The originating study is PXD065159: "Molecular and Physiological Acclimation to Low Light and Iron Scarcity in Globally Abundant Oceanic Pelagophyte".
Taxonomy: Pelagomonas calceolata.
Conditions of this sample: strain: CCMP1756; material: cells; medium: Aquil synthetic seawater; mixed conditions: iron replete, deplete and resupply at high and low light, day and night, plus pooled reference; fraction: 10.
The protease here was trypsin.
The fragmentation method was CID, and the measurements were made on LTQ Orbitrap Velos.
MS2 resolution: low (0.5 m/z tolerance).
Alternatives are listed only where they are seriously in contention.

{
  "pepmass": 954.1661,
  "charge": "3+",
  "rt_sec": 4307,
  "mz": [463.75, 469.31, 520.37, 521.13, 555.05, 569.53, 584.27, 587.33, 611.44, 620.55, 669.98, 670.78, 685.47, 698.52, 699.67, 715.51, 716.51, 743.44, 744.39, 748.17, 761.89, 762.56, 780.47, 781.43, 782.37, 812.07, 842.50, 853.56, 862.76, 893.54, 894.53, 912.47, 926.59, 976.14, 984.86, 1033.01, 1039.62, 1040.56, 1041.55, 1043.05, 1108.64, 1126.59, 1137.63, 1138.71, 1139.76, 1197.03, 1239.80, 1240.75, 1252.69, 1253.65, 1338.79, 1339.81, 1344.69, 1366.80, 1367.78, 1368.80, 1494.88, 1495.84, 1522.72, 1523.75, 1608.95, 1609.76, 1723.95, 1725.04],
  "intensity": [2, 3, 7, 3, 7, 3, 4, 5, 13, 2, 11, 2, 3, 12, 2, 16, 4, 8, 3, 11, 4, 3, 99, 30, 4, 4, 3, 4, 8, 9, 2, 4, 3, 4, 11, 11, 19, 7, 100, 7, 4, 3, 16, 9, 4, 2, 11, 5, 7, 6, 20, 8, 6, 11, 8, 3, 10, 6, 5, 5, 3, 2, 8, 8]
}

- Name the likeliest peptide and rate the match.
  1. (tmt)-AAQTNPNISIVGVNDPFIPVDYMR (confident, 99%)

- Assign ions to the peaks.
  469.31 [y3], 584.27 [y4], 780.47 [y6], 893.54 [y7], 1137.63 [y9], 569.53 [y9(2+)], 1252.69 [y10], 1366.80 [y11], 1522.72 [y13], 761.89 [y13(2+)], 715.51 [b5], 926.59 [b7], 1039.62 [b8], 1126.59 [b9], 1239.80 [b10], 1338.79 [b11], 669.98 [b11(2+)], 1494.88 [b13], 748.17 [b13(2+)], 1608.95 [b14], 1723.95 [b15], 862.76 [b15(2+)], 984.86 [b17(2+)], 1041.55 [b18(2+)], 1108.64 [b9-18], 853.56 [b15-18(2+)], 698.52 [b12(2+) or b5-17], 716.51 [b5 iso1], 781.43 [y6 iso1], 894.53 [y7 iso1], 1138.71 [y9 iso1], 1240.75 [b10 iso1], 1253.65 [y10 iso1], 1339.81 [b11 iso1], 1367.78 [y11 iso1], 1495.84 [b13 iso1], 1523.75 [y13 iso1], 1609.76 [b14 iso1], 1725.04 [b15 iso1]